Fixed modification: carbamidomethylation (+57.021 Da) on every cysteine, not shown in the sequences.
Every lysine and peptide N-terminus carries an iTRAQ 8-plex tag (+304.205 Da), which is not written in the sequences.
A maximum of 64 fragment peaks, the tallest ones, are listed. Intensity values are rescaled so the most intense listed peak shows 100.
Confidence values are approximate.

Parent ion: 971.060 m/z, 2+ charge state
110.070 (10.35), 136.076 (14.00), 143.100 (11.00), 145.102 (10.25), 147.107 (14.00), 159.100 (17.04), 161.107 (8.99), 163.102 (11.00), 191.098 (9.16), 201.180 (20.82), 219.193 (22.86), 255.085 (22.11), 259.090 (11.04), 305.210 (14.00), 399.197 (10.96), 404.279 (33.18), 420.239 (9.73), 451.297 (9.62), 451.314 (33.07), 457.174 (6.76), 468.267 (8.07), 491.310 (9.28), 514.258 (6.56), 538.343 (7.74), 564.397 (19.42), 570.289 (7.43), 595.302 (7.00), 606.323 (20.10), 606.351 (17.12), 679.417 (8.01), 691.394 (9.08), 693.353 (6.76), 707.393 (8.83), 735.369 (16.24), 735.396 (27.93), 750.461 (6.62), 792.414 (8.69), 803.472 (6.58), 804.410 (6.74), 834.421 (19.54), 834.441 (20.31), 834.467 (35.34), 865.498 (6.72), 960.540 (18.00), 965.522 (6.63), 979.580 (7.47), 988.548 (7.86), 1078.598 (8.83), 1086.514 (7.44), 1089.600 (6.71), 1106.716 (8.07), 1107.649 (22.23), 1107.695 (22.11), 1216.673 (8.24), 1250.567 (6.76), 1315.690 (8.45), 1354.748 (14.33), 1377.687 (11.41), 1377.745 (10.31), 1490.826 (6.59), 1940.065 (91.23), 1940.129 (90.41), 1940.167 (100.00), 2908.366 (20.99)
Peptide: VSDEVPFLADLK
Estimated confidence: almost certain
Alternatives: none
Mods: only the fixed ones
Monoisotopic mass: 1940.1080 Da
Intensity explained: 21%
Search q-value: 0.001
Neutral mass: 1940.105 Da
Residues whose order the peaks leave open: P6-L8
What each peak is: {"y1 +K": 451.314, "y2 +L": 564.397, "y3 +D": 679.417, "y4 +A": 750.461, "y7 +PFL": 1107.649, "b1 +V": 404.279, "b2 +S": 491.310, "b3 +D": 606.351, "b4 +E": 735.396, "b5 +V": 834.441, "b10": 1377.745, "b11 +L": 1490.826, "whole tag": 305.210}

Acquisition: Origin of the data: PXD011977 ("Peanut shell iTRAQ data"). Organism(s): Arachis hypogaea. The sample: run type: fraction series; material: shell; extract: high-pH reversed-phase peptide fraction; itraq channels: mixed treatment conditions. Proteins were cut into peptides with trypsin. Data were collected on TripleTOF 5600.